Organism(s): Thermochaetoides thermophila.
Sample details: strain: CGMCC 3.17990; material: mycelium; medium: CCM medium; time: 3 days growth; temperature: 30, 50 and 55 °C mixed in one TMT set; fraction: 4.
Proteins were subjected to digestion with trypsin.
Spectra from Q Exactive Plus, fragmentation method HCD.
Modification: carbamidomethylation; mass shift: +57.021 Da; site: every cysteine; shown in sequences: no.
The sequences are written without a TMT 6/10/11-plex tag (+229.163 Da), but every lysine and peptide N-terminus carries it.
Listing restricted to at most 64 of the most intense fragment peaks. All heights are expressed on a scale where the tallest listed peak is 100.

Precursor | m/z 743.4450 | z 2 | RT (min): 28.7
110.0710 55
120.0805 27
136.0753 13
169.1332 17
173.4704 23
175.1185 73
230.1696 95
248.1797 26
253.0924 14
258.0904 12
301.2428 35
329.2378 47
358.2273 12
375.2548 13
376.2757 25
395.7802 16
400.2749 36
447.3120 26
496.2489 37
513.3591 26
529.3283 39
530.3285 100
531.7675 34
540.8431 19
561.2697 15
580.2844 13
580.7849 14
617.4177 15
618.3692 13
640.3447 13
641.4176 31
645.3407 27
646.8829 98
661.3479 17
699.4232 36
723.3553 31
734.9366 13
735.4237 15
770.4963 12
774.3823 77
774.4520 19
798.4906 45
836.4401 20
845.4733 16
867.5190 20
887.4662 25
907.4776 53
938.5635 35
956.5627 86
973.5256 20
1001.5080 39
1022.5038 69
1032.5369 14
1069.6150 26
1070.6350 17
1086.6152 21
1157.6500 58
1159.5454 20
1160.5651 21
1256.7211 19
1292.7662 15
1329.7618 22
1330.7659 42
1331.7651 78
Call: VALQTVDLLER (prob. 99%)
Mods: only the fixed ones; Chemical formula: C63[13C]4H117N16[15N]O20; Calculated mass: 1484.8765 Da; Mass error: -0.7 ppm; Explained intensity: 32%; Protein's organism: Chaetomium thermophilum; Observed mass: 1484.875 Da
Fragment matches:
- 530.33: y4
- 230.17: intact tag
- 956.56: b7
- 175.12: y1
- 1157.65: y10
- 329.24: b1
- 400.27: b2
- 301.24: a1
- 641.42: b4
- 513.36: b3
- 1086.62: y9
- 973.53: y8
- 845.47: y7
- 734.94: prec-NH3++